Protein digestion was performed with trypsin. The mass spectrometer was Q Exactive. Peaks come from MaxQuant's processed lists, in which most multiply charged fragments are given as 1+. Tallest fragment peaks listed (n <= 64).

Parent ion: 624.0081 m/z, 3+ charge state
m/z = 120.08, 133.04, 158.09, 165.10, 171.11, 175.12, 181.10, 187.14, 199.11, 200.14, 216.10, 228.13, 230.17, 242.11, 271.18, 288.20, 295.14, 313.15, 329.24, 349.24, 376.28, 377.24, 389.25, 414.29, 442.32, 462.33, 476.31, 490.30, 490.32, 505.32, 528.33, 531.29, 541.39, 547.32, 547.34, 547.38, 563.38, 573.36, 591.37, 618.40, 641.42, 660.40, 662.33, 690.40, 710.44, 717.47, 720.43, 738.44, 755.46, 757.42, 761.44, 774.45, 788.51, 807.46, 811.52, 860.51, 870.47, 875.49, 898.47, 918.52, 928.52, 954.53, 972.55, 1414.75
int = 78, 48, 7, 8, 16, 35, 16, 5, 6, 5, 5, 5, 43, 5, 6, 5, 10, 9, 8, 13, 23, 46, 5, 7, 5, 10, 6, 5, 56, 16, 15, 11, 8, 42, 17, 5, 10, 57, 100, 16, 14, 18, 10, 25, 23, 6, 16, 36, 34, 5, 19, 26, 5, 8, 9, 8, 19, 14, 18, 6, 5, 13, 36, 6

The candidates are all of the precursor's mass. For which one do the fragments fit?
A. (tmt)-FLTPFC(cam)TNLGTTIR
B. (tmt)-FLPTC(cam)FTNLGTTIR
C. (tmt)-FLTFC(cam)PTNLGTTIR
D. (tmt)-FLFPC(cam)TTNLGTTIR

Answer: C
Match counts for b and y ions: 11 for A, 10 for B, 14 for C and 10 for D.

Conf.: 99%
Assignments: b3+ at 591.37 | imm(F) at 120.08 | b3-H2O+ at 573.36 | b2+ at 490.32 | imm(C(cam)) at 133.04 | b1+ at 377.24 | intact tag at 230.17 | y5+ at 547.32 | y9+ at 972.55 | b4+ at 738.44 | y1+ at 175.12 | y7+ at 774.45 | a4+ at 710.44 | a5+ at 870.47 | b5+ at 898.47 | y6+ at 660.40 | internal PT-H2O at 181.10 | b4-H2O+ at 720.43 | internal LG at 171.11 | y8+ at 875.49 | a1+ at 349.24 | y9-H2O+ at 954.53 | a3+ at 563.38 | internal PTN-H2O at 295.14 | a2+ at 462.33 | internal PTN at 313.15 | y1-NH3+ at 158.09 | y2-NH3+ at 271.18 | internal PT at 199.11 | y4+ at 490.30 | internal NL at 228.13 | internal NL-CO at 200.14 | internal TN at 216.10 | y3+ at 389.25 | y7-NH3+ at 757.42 | y2+ at 288.20